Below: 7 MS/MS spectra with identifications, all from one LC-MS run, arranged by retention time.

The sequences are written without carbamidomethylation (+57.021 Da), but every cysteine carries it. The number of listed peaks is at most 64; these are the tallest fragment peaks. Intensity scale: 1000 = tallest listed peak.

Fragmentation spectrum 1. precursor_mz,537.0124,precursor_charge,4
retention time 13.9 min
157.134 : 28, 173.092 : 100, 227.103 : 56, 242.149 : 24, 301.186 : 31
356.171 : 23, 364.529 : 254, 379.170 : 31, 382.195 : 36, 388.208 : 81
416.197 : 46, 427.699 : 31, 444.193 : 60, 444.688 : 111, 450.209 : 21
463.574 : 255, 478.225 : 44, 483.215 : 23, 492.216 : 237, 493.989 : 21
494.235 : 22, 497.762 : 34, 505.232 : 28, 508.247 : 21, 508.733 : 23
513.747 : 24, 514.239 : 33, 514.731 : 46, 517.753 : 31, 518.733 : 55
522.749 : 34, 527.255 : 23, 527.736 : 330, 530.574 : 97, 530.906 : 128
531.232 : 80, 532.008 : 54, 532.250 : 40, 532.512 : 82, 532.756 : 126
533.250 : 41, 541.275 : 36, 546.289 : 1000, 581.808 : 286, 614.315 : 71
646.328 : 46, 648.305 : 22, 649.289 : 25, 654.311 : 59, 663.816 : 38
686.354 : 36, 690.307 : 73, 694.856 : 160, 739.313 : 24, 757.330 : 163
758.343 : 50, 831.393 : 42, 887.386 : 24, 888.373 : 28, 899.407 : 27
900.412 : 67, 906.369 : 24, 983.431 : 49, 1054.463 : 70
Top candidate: ALTHSSCPEAPAAHSARPER (0.90)
Formula: C88H141N31O30S; Explained intensity: 66%; Backbone bonds with an ion: 6 of 19
Annotated peaks:
157.134 : 28 (a2), 173.092 : 100 (?), 227.103 : 56 (PE internal), 242.149 : 24 (?), 301.186 : 31 (?)
356.171 : 23 (?), 364.529 : 254 (y10^3), 379.170 : 31 (b7^2), 382.195 : 36 (?), 388.208 : 81 (y11^3)
416.197 : 46 (?), 427.699 : 31 (b8^2), 444.193 : 60 (?), 444.688 : 111 (?), 450.209 : 21 (?)
463.574 : 255 (y13^3), 478.225 : 44 (?), 483.215 : 23 (b9-H2O^2), 492.216 : 237 (b9^2), 493.989 : 21 (?)
494.235 : 22 (?), 497.762 : 34 (y9^2), 505.232 : 28 (?), 508.247 : 21 (?), 508.733 : 23 (?)
513.747 : 24 (?), 514.239 : 33 (?), 514.731 : 46 (?), 517.753 : 31 (?), 518.733 : 55 (b10-H2O^2)
522.749 : 34 (?), 527.255 : 23 (?), 527.736 : 330 (b10^2), 530.574 : 97 (?), 530.906 : 128 (?)
531.232 : 80 (?), 532.008 : 54 (?), 532.250 : 40 (?), 532.512 : 82 (p-H2O^4), 532.756 : 126 (p-NH3^4)
533.250 : 41 (?), 541.275 : 36 (?), 546.289 : 1000 (y10^2), 581.808 : 286 (y11^2), 614.315 : 71 (?)
646.328 : 46 (y12^2), 648.305 : 22 (?), 649.289 : 25 (?), 654.311 : 59 (y18^3), 663.816 : 38 (?)
686.354 : 36 (?), 690.307 : 73 (?), 694.856 : 160 (y13^2), 739.313 : 24 (b7-H2O), 757.330 : 163 (b7)
758.343 : 50 (?), 831.393 : 42 (?), 887.386 : 24 (?), 888.373 : 28 (?), 899.407 : 27 (?)
900.412 : 67 (?), 906.369 : 24 (?), 983.431 : 49 (b9), 1054.463 : 70 (b10)

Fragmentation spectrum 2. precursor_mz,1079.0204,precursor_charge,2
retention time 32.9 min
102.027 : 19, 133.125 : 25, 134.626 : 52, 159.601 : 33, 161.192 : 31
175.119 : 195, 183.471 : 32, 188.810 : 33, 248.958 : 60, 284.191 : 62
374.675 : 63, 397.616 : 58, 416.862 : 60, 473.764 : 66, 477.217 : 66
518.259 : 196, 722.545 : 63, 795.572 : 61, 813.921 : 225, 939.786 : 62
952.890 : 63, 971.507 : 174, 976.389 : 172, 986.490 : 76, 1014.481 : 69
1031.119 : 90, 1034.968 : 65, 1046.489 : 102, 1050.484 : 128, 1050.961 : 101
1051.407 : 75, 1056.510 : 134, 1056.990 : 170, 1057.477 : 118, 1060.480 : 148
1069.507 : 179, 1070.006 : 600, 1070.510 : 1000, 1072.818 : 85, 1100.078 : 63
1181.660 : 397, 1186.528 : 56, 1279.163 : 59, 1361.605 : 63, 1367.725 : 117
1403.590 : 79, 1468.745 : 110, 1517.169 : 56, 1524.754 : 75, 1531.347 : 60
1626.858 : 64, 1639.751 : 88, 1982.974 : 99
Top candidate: NATEDASTGEPLPKLDEVDR (0.90)
Formula: C89H145N25O37; Explained intensity: 54%; Backbone bonds with an ion: 9 of 19
Annotated peaks:
102.027 : 19 (?), 133.125 : 25 (?), 134.626 : 52 (?), 159.601 : 33 (?), 161.192 : 31 (?)
175.119 : 195 (y1), 183.471 : 32 (?), 188.810 : 33 (?), 248.958 : 60 (?), 284.191 : 62 (?)
374.675 : 63 (?), 397.616 : 58 (?), 416.862 : 60 (?), 473.764 : 66 (?), 477.217 : 66 (?)
518.259 : 196 (y4), 722.545 : 63 (?), 795.572 : 61 (?), 813.921 : 225 (y15^2), 939.786 : 62 (?)
952.890 : 63 (?), 971.507 : 174 (y8), 976.389 : 172 (b10), 986.490 : 76 (y18^2), 1014.481 : 69 (?)
1031.119 : 90 (?), 1034.968 : 65 (?), 1046.489 : 102 (?), 1050.484 : 128 (?), 1050.961 : 101 (?)
1051.407 : 75 (?), 1056.510 : 134 (?), 1056.990 : 170 (?), 1057.477 : 118 (?), 1060.480 : 148 (?)
1069.507 : 179 (?), 1070.006 : 600 (p-H2O^2), 1070.510 : 1000 (p-NH3^2), 1072.818 : 85 (?), 1100.078 : 63 (?)
1181.660 : 397 (y10), 1186.528 : 56 (b12), 1279.163 : 59 (?), 1361.605 : 63 (?), 1367.725 : 117 (y12)
1403.590 : 79 (?), 1468.745 : 110 (y13), 1517.169 : 56 (?), 1524.754 : 75 (b15), 1531.347 : 60 (?)
1626.858 : 64 (y15), 1639.751 : 88 (?), 1982.974 : 99 (?)

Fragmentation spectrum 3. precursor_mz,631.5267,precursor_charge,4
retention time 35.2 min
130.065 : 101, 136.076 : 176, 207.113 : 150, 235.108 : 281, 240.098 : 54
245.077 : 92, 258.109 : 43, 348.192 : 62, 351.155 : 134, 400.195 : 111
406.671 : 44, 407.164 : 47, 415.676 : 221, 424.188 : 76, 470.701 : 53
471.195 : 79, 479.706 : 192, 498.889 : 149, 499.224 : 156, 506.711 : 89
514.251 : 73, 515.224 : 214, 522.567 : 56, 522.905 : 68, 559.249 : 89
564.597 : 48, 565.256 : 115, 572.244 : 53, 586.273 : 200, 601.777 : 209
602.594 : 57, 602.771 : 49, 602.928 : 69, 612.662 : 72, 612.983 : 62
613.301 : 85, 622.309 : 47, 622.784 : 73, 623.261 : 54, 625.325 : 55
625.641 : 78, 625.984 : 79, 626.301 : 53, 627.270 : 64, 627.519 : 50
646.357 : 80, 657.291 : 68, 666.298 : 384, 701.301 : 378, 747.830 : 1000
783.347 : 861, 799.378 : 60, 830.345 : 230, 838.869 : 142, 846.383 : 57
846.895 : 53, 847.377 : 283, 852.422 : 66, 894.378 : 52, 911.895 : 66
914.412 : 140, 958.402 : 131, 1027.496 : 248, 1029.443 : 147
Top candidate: RENWDEQAYECVCHPPFTGK (0.90)
Formula: C109H155N31O35S2; Explained intensity: 77%; Backbone bonds with an ion: 9 of 19
Annotated peaks:
130.065 : 101 (?), 136.076 : 176 (immonium Y), 207.113 : 150 (AY-CO internal), 235.108 : 281 (AY internal), 240.098 : 54 (EQ-H2O internal)
245.077 : 92 (DE internal), 258.109 : 43 (EQ internal), 348.192 : 62 (?), 351.155 : 134 (b5^2), 400.195 : 111 (b3)
406.671 : 44 (b6-H2O^2), 407.164 : 47 (b6-NH3^2), 415.676 : 221 (b6^2), 424.188 : 76 (?), 470.701 : 53 (b7-H2O^2)
471.195 : 79 (b7-NH3^2), 479.706 : 192 (b7^2), 498.889 : 149 (y12^3), 499.224 : 156 (y12^3+i), 506.711 : 89 (b8-NH3^2)
514.251 : 73 (?), 515.224 : 214 (b8^2), 522.567 : 56 (y13^3), 522.905 : 68 (y13^3+i), 559.249 : 89 (?)
564.597 : 48 (?), 565.256 : 115 (y14^3), 572.244 : 53 (?), 586.273 : 200 (b4), 601.777 : 209 (y10^2)
602.594 : 57 (?), 602.771 : 49 (?), 602.928 : 69 (?), 612.662 : 72 (?), 612.983 : 62 (?)
613.301 : 85 (?), 622.309 : 47 (?), 622.784 : 73 (?), 623.261 : 54 (?), 625.325 : 55 (?)
625.641 : 78 (?), 625.984 : 79 (?), 626.301 : 53 (?), 627.270 : 64 (p-NH3^4), 627.519 : 50 (p-NH3^4+i)
646.357 : 80 (y6), 657.291 : 68 (y11-H2O^2), 666.298 : 384 (y11^2), 701.301 : 378 (b5), 747.830 : 1000 (y12^2)
783.347 : 861 (y13^2), 799.378 : 60 (?), 830.345 : 230 (b6), 838.869 : 142 (y14-NH3^2), 846.383 : 57 (?)
846.895 : 53 (?), 847.377 : 283 (y14^2), 852.422 : 66 (?), 894.378 : 52 (?), 911.895 : 66 (y15^2)
914.412 : 140 (?), 958.402 : 131 (b7), 1027.496 : 248 (?), 1029.443 : 147 (b8)

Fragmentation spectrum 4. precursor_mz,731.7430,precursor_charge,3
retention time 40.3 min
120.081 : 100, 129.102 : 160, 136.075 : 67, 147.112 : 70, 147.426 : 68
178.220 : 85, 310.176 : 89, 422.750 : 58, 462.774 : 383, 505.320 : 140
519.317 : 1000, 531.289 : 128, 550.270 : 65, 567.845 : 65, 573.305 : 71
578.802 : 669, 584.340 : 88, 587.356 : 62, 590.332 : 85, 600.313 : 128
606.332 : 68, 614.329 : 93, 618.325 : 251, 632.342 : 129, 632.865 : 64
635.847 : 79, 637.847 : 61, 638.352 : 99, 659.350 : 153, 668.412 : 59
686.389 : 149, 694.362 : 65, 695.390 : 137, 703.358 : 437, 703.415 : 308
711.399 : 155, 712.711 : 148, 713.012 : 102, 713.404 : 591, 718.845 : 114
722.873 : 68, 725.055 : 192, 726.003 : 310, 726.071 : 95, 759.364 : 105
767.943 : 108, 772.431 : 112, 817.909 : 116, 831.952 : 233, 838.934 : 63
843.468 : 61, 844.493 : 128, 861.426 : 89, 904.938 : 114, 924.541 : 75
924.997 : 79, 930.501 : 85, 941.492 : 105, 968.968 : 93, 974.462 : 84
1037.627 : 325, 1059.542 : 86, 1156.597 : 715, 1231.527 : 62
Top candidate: KPRLGPFQIPESAIQGGELR (0.90)
Formula: C98H161N29O28; Explained intensity: 42%; Backbone bonds with an ion: 8 of 19
Annotated peaks:
120.081 : 100 (immonium F), 129.102 : 160 (?), 136.075 : 67 (?), 147.112 : 70 (?), 147.426 : 68 (?)
178.220 : 85 (?), 310.176 : 89 (?), 422.750 : 58 (?), 462.774 : 383 (b8^2), 505.320 : 140 (?)
519.317 : 1000 (b9^2), 531.289 : 128 (y5), 550.270 : 65 (?), 567.845 : 65 (b10^2), 573.305 : 71 (?)
578.802 : 669 (y11^2), 584.340 : 88 (?), 587.356 : 62 (?), 590.332 : 85 (?), 600.313 : 128 (?)
606.332 : 68 (?), 614.329 : 93 (?), 618.325 : 251 (?), 632.342 : 129 (?), 632.865 : 64 (?)
635.847 : 79 (?), 637.847 : 61 (?), 638.352 : 99 (?), 659.350 : 153 (y6), 668.412 : 59 (?)
686.389 : 149 (?), 694.362 : 65 (?), 695.390 : 137 (?), 703.358 : 437 (?), 703.415 : 308 (?)
711.399 : 155 (b13^2), 712.711 : 148 (?), 713.012 : 102 (?), 713.404 : 591 (?), 718.845 : 114 (?)
722.873 : 68 (?), 725.055 : 192 (?), 726.003 : 310 (?), 726.071 : 95 (p-NH3^3), 759.364 : 105 (?)
767.943 : 108 (b14^2), 772.431 : 112 (y7), 817.909 : 116 (?), 831.952 : 233 (?), 838.934 : 63 (?)
843.468 : 61 (y8), 844.493 : 128 (?), 861.426 : 89 (?), 904.938 : 114 (?), 924.541 : 75 (b8)
924.997 : 79 (?), 930.501 : 85 (y9), 941.492 : 105 (?), 968.968 : 93 (?), 974.462 : 84 (?)
1037.627 : 325 (b9), 1059.542 : 86 (y10), 1156.597 : 715 (y11), 1231.527 : 62 (?)

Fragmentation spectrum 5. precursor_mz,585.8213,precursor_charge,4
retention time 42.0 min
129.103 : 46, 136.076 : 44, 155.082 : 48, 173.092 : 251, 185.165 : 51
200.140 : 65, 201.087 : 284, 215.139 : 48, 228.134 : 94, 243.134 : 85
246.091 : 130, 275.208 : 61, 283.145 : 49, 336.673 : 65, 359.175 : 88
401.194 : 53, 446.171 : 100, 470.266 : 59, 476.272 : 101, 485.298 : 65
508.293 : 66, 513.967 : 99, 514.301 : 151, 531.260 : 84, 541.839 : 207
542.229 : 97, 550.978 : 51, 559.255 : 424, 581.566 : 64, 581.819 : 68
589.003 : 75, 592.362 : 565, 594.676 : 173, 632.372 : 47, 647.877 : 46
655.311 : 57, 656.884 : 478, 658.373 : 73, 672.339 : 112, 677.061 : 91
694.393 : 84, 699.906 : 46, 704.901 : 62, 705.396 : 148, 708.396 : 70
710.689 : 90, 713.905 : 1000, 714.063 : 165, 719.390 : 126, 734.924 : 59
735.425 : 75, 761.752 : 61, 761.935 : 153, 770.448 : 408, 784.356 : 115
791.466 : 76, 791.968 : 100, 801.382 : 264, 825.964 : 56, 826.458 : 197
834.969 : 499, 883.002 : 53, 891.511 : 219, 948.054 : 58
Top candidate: AEMNILEINETLRPQLAEKK (0.99)
Formula: C101H174N28O33S; Explained intensity: 83%; Backbone bonds with an ion: 11 of 19
Annotated peaks:
129.103 : 46 (y1-H2O), 136.076 : 44 (?), 155.082 : 48 (?), 173.092 : 251 (a2), 185.165 : 51 (?)
200.140 : 65 (NI-CO internal), 201.087 : 284 (b2), 215.139 : 48 (TL internal), 228.134 : 94 (NI internal), 243.134 : 85 (LE internal)
246.091 : 130 (MN internal), 275.208 : 61 (y2), 283.145 : 49 (?), 336.673 : 65 (?), 359.175 : 88 (MNI internal)
401.194 : 53 (?), 446.171 : 100 (b4), 470.266 : 59 (?), 476.272 : 101 (y12^3), 485.298 : 65 (y8^2)
508.293 : 66 (?), 513.967 : 99 (y13^3), 514.301 : 151 (y13^3+i), 531.260 : 84 (a5), 541.839 : 207 (y9^2)
542.229 : 97 (b5-NH3), 550.978 : 51 (?), 559.255 : 424 (b5), 581.566 : 64 (p-NH3^4), 581.819 : 68 (p-NH3^4+i)
589.003 : 75 (?), 592.362 : 565 (y10^2), 594.676 : 173 (y15^3), 632.372 : 47 (y16^3), 647.877 : 46 (y11-H2O^2)
655.311 : 57 (b6-NH3), 656.884 : 478 (y11^2), 658.373 : 73 (?), 672.339 : 112 (b6), 677.061 : 91 (?)
694.393 : 84 (?), 699.906 : 46 (?), 704.901 : 62 (y12-H2O^2), 705.396 : 148 (y12-NH3^2), 708.396 : 70 (?)
710.689 : 90 (?), 713.905 : 1000 (y12^2), 714.063 : 165 (y18^3), 719.390 : 126 (?), 734.924 : 59 (?)
735.425 : 75 (?), 761.752 : 61 (?), 761.935 : 153 (y13-NH3^2), 770.448 : 408 (y13^2), 784.356 : 115 (b7-NH3)
791.466 : 76 (?), 791.968 : 100 (?), 801.382 : 264 (b7), 825.964 : 56 (y14-H2O^2), 826.458 : 197 (y14-NH3^2)
834.969 : 499 (y14^2), 883.002 : 53 (y15-NH3^2), 891.511 : 219 (y15^2), 948.054 : 58 (y16^2)

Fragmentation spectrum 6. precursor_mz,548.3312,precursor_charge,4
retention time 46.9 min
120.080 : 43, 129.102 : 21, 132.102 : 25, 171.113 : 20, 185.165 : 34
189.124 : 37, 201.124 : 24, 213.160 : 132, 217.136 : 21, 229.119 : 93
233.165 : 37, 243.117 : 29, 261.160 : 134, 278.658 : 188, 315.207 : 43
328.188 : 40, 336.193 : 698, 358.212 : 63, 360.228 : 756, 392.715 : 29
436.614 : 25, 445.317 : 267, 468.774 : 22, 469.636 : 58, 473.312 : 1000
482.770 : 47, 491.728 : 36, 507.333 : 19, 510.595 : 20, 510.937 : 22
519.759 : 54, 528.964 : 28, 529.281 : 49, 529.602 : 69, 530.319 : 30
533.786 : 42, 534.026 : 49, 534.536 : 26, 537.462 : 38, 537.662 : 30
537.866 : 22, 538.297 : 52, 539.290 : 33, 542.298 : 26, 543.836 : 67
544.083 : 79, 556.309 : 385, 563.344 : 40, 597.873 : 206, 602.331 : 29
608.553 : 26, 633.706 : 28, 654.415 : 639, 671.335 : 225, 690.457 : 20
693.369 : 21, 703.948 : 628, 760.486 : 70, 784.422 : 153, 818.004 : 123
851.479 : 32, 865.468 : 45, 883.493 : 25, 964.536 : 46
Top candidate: LGKPLLRFPTALVLDPTPNK (0.90)
Formula: C103H172N26O26; Explained intensity: 49%; Backbone bonds with an ion: 8 of 19
Annotated peaks:
120.080 : 43 (immonium F), 129.102 : 21 (y1-H2O), 132.102 : 25 (?), 171.113 : 20 (b2), 185.165 : 34 (LV-CO internal)
189.124 : 37 (?), 201.124 : 24 (LD-CO internal), 213.160 : 132 (LV internal), 217.136 : 21 (?), 229.119 : 93 (LD internal)
233.165 : 37 (?), 243.117 : 29 (?), 261.160 : 134 (y2), 278.658 : 188 (y5^2), 315.207 : 43 (?)
328.188 : 40 (VLD internal), 336.193 : 698 (?), 358.212 : 63 (y3), 360.228 : 756 (?), 392.715 : 29 (y7^2)
436.614 : 25 (b12^3), 445.317 : 267 (?), 468.774 : 22 (?), 469.636 : 58 (b13^3), 473.312 : 1000 (?)
482.770 : 47 (?), 491.728 : 36 (?), 507.333 : 19 (b14^3), 510.595 : 20 (?), 510.937 : 22 (?)
519.759 : 54 (?), 528.964 : 28 (?), 529.281 : 49 (?), 529.602 : 69 (?), 530.319 : 30 (?)
533.786 : 42 (?), 534.026 : 49 (?), 534.536 : 26 (?), 537.462 : 38 (?), 537.662 : 30 (?)
537.866 : 22 (?), 538.297 : 52 (y5-H2O), 539.290 : 33 (y5-NH3), 542.298 : 26 (?), 543.836 : 67 (p-H2O^4)
544.083 : 79 (p-NH3^4), 556.309 : 385 (y5), 563.344 : 40 (?), 597.873 : 206 (b11^2), 602.331 : 29 (?)
608.553 : 26 (?), 633.706 : 28 (?), 654.415 : 639 (b12^2), 671.335 : 225 (y6), 690.457 : 20 (?)
693.369 : 21 (?), 703.948 : 628 (b13^2), 760.486 : 70 (b14^2), 784.422 : 153 (y7), 818.004 : 123 (b15^2)
851.479 : 32 (?), 865.468 : 45 (y8-H2O), 883.493 : 25 (y8), 964.536 : 46 (?)

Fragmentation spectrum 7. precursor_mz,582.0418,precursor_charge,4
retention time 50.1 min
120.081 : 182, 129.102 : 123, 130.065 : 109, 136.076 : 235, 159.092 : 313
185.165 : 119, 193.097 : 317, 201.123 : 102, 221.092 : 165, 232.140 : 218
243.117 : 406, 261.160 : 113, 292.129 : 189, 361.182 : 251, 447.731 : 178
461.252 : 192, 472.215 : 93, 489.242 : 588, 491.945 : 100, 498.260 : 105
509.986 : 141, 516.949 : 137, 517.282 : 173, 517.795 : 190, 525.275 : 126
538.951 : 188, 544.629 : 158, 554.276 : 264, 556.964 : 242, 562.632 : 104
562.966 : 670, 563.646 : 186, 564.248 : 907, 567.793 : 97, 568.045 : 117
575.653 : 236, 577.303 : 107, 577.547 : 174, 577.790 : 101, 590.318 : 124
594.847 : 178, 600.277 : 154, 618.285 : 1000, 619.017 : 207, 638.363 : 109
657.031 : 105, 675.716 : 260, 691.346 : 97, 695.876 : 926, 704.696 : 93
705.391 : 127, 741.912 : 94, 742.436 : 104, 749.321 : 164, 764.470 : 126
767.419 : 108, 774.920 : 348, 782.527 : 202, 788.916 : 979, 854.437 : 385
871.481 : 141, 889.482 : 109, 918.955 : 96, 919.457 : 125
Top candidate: LGRLEAAIHQVSDWMEQEGR (0.90)
Formula: C99H157N31O32S; Explained intensity: 38%; Backbone bonds with an ion: 8 of 19
Annotated peaks:
120.081 : 182 (?), 129.102 : 123 (?), 130.065 : 109 (?), 136.076 : 235 (?), 159.092 : 313 (immonium W)
185.165 : 119 (?), 193.097 : 317 (?), 201.123 : 102 (?), 221.092 : 165 (?), 232.140 : 218 (y2)
243.117 : 406 (?), 261.160 : 113 (?), 292.129 : 189 (?), 361.182 : 251 (y3), 447.731 : 178 (?)
461.252 : 192 (?), 472.215 : 93 (y4-NH3), 489.242 : 588 (y4), 491.945 : 100 (?), 498.260 : 105 (?)
509.986 : 141 (?), 516.949 : 137 (?), 517.282 : 173 (?), 517.795 : 190 (?), 525.275 : 126 (?)
538.951 : 188 (?), 544.629 : 158 (?), 554.276 : 264 (?), 556.964 : 242 (?), 562.632 : 104 (?)
562.966 : 670 (?), 563.646 : 186 (?), 564.248 : 907 (?), 567.793 : 97 (?), 568.045 : 117 (?)
575.653 : 236 (?), 577.303 : 107 (?), 577.547 : 174 (?), 577.790 : 101 (p-NH3^4), 590.318 : 124 (?)
594.847 : 178 (b11^2), 600.277 : 154 (y5-H2O), 618.285 : 1000 (y5), 619.017 : 207 (?), 638.363 : 109 (b12^2)
657.031 : 105 (?), 675.716 : 260 (?), 691.346 : 97 (?), 695.876 : 926 (b13^2), 704.696 : 93 (?)
705.391 : 127 (?), 741.912 : 94 (?), 742.436 : 104 (?), 749.321 : 164 (y6), 764.470 : 126 (?)
767.419 : 108 (?), 774.920 : 348 (?), 782.527 : 202 (?), 788.916 : 979 (b14^2), 854.437 : 385 (b15^2)
871.481 : 141 (?), 889.482 : 109 (?), 918.955 : 96 (b16^2), 919.457 : 125 (b16^2+i)

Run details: Sample conditions: run type: standard. These are HCD spectra. The peptides are synthetic standards.